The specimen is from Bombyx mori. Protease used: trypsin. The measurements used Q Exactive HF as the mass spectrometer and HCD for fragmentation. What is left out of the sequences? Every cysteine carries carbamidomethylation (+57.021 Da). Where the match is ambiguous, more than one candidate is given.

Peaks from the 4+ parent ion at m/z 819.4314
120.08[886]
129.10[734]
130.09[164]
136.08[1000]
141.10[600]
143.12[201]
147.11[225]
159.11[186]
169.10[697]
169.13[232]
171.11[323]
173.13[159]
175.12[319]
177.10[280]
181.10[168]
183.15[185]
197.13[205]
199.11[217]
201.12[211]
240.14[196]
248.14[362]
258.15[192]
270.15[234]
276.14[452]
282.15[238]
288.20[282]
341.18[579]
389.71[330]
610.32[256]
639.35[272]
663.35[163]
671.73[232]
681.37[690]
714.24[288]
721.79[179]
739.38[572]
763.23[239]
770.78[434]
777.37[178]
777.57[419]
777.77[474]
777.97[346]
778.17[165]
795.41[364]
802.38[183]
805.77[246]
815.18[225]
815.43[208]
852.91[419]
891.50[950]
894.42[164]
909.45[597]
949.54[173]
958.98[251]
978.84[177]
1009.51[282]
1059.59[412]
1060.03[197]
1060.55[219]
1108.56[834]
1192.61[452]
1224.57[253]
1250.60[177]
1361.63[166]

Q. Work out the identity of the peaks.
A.
120.08	imm(F)
136.08	imm(Y)
141.10	a2
169.10	b2
171.11	internal-TP-CO
173.13	internal-TV-CO
175.12	y1
181.10	internal-TP-H2O
199.11	internal-TP
201.12	internal-TV
240.14	b3
270.15	internal-PAT
341.18	b4
610.32	b7
639.35	y5
663.35	b8-H2O
681.37	b8
739.38	y19(3+)
795.41	y21(3+)
802.38	y13(2+)
815.18	precursor-NH3(4+)
815.43	precursor-NH3(4+)+i
852.91	y14(2+)
891.50	b10
909.45	y15(2+)
958.98	y16(2+)
978.84	y27(3+)
1009.51	y17(2+)
1059.59	b12
1060.03	y18(2+)
1108.56	y19(2+)
1192.61	y21(2+)
1224.57	y10
1361.63	y11

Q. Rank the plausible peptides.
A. APATPTAAPLPAPTTVITLEHGEHFDSTLYR
Posterior probability: 98%

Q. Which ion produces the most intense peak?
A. You are looking at imm(Y) at m/z 136.08, which corresponds to the immonium ion of tyrosine.

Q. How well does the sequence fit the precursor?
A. A theoretical m/z of 819.4240 puts the error at +9.0 ppm.

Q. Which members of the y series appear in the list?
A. y1, y5, y10, y11, y13, y14, y15, y16, y17, y18, y19, y21 and y27.